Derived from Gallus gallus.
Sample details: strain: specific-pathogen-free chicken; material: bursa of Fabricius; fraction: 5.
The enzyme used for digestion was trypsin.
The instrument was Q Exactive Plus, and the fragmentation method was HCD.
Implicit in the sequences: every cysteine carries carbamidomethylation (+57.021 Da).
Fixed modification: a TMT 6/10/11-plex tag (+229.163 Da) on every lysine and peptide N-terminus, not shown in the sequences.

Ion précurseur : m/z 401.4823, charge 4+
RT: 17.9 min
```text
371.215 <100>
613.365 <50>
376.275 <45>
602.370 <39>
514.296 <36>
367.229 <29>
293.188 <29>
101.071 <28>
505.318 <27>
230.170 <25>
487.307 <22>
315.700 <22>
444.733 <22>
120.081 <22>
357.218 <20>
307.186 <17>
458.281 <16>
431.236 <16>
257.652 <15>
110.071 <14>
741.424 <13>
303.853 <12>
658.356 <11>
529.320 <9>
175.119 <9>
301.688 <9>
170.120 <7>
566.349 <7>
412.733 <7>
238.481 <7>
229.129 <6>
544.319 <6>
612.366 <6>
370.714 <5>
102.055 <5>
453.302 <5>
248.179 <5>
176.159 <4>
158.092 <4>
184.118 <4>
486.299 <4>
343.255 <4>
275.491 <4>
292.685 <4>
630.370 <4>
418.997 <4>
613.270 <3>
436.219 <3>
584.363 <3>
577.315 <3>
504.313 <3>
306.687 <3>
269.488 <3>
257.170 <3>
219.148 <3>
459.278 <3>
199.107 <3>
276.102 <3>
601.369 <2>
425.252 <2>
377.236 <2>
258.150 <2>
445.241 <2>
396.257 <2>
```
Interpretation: HFVQM(+15.99)LPEK [high, 99%]
Precursor error: -0.3 ppm; Share of listed intensity explained: 67%; Bonds covered: 8 of 8; Measured neutral mass: 1601.900 Da
Peaks accounted for:
- imm Q, 101.071
- imm E, 102.055
- imm H, 110.071
- imm F, 120.081
- b1++, 184.118
- cleaved tag, 230.170
- b2++, 257.652
- int(QM(+15.99)), 276.102
- y3-H2O++, 292.685
- y3++, 301.688
- b3++, 307.186
- b1+, 367.229
- b4++, 371.215
- y1+, 376.275
- b5-NH3++, 436.219
- b5++, 444.733
- a2+, 486.299
- y2-H2O+, 487.307
- y2+, 505.318
- b2+, 514.296
- y3-H2O+, 584.363
- y3+, 602.370
- b3+, 613.365
- b4+, 741.424